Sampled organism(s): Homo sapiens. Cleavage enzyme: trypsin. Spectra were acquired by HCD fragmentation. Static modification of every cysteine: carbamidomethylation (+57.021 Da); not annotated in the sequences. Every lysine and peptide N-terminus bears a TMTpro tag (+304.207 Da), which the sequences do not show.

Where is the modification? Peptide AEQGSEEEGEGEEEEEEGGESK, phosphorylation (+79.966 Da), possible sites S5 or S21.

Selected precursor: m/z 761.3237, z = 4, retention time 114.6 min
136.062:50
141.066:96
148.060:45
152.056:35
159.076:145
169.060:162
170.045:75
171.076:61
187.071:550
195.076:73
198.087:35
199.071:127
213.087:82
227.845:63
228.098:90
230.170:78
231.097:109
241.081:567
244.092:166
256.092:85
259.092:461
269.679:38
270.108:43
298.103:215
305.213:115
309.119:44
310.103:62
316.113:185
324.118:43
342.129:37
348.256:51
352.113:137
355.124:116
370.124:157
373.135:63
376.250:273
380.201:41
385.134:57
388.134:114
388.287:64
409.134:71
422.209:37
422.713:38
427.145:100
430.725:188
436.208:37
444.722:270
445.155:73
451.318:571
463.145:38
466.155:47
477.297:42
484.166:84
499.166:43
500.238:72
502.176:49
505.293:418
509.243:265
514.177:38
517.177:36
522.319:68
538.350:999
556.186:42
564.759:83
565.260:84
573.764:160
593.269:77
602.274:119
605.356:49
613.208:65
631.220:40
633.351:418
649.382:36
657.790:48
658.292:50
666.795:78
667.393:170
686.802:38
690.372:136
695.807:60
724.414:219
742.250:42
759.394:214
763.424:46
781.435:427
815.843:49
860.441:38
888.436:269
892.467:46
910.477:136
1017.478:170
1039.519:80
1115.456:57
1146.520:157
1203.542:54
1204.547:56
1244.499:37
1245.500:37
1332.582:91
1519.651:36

S5 is the site: AEQGS(ph)EEEGEGEEEEEEGGESK. Compatible with y2 at 538.350, y4 at 724.414 and y5 at 781.435: S5. Not compatible: S21.

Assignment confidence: confident
Peaks accounted for: 538.350 y2, 451.318 y1, 241.081 int EE-H2O, 187.071 int EG, 259.092 int EE, 781.435 y5, 505.293 b2, 633.351 b3, 376.250 b1, 888.436 b6-H3PO4, 724.414 y4, 298.103 int EEG-H2O, 759.394 b5-H3PO4, 316.113 int EEG, 667.393 y3, 1017.478 b7-H3PO4, 244.092 int GEG, 169.060 int EG-H2O, 370.124 int EEE-H2O, 1146.520 b8-H3PO4, 159.076 int EG-CO, 910.477 y6, 690.372 b4, 305.213 intact tag, 388.134 int EEE, 231.097 int EE-CO, 1332.582 b10-H3PO4, 1039.519 y7, 445.155 int EEEG, 373.135 int EGEG, 1115.456 b7, 1204.547 b9-H3PO4 iso1, 1203.542 b9-H3PO4, 348.256 a1, 605.356 a3, 892.467 y6-H2O, 763.424 y5-H2O, 477.297 a2, 269.679 y2 2+, 1245.500 b8 iso1, 1244.499 b8, 517.177 int EEEE, 649.382 y3-H2O